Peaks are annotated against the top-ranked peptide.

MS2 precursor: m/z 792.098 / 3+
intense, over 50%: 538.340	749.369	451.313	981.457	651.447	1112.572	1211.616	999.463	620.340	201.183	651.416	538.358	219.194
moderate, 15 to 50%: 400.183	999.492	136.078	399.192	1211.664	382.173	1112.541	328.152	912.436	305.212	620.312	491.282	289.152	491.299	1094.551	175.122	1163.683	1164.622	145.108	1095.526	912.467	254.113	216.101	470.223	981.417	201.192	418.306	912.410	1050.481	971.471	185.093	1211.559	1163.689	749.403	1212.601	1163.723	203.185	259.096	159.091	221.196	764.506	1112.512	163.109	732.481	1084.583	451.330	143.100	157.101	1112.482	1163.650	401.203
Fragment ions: y1 451.31 | y2 538.36 | y3 651.45 | y4 764.51 | y8 1163.69 | b1 491.30 | b2 620.34 | b3 749.37 | b4 912.44 | b5 999.46 | b6 1112.57 | b7 1211.62 | b5-H2O 981.46 | b6-H2O 1094.55 | a5 971.47 | internal PSSQ 400.18 | immonium Y 136.08 | immonium W 159.09 | cleaved tag 305.21
Proposed peptides:
#1 (+304.21)-WEEYSLVPSSQIISK(+304.21) [0.99]
Molecular formula: C95[13C]14H172N24[15N]2O32; Theoretical neutral mass: 2373.3041 Da; Matched intensity: 41%; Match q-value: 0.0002

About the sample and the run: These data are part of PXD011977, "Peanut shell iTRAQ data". Species of origin: Arachis hypogaea. Digestion was done with trypsin. Instrument used: TripleTOF 5600.